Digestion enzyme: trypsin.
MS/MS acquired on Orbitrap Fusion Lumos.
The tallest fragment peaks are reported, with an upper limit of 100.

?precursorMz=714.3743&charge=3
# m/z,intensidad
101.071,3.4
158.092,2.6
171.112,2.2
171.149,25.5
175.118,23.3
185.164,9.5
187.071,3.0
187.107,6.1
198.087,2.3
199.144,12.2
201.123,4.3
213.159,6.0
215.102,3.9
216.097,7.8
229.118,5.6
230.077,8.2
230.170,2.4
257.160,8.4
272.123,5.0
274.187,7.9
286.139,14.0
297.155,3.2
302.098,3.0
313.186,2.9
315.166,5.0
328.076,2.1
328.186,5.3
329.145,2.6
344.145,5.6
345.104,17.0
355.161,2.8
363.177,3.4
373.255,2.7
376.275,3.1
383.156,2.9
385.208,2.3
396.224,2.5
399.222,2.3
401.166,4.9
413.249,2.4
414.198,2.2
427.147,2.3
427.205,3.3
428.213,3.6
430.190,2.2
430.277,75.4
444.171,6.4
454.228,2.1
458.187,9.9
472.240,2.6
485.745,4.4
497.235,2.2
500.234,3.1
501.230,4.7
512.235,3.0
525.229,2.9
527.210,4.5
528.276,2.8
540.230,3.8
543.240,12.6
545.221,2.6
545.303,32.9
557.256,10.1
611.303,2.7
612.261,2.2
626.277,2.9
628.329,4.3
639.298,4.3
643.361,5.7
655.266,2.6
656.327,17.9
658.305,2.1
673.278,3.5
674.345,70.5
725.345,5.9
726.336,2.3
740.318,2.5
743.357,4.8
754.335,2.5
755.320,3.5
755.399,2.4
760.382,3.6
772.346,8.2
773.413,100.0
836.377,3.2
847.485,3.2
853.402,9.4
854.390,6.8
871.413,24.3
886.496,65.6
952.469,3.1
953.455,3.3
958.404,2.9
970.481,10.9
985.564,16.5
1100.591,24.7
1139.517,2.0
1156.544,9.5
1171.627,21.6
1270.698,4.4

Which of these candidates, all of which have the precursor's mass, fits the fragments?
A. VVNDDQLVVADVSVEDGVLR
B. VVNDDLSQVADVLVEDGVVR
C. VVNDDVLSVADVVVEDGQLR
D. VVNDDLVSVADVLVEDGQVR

Select B (VVNDDLSQVADVLVEDGVVR).

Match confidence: 0.99
Matched peaks: Imm-Q = 101.071; y1-NH3 = 158.092; internal VA = 171.112; a2 = 171.149; y1 = 175.118; internal VL-CO = 185.164; internal AD = 187.071; internal DV-CO = 187.107; internal SQ-H2O = 198.087; b2 = 199.144; internal LS = 201.123; internal VL = 213.159; internal DV = 215.102; internal SQ = 216.097; internal DL = 229.118; internal ND = 230.077; y2-NH3 = 257.160; internal DGV = 272.123; y2 = 274.187; internal VAD = 286.139; internal SQV-H2O = 297.155; internal EDG = 302.098; b3 = 313.186; internal SQV = 315.166; internal DVL = 328.186; internal VND = 329.145; internal DDL = 344.145; internal NDD = 345.104; y3 = 373.255; internal VADV = 385.208; internal ADVL = 399.222; internal VEDG = 401.166; y4-NH3 = 413.249; internal QVAD = 414.198; b4 = 428.213; y4 = 430.277; internal VNDD = 444.171; internal NDDL = 458.187; b5-H2O = 525.229; y5-NH3 = 528.276; b5 = 543.240; y5 = 545.303; a6 = 628.329; b6-NH3 = 639.298; b6 = 656.327; y6 = 674.345; b7-H2O = 725.345; b7-NH3 = 726.336; b7 = 743.357; y7-H2O = 755.399; y7 = 773.413; b8-H2O = 853.402; b8-NH3 = 854.390; b8 = 871.413; y8 = 886.496; b9-H2O = 952.469; b9-NH3 = 953.455; b9 = 970.481; y9 = 985.564; y10 = 1100.591; b11-NH3 = 1139.517; b11 = 1156.544; y11 = 1171.627; y12 = 1270.698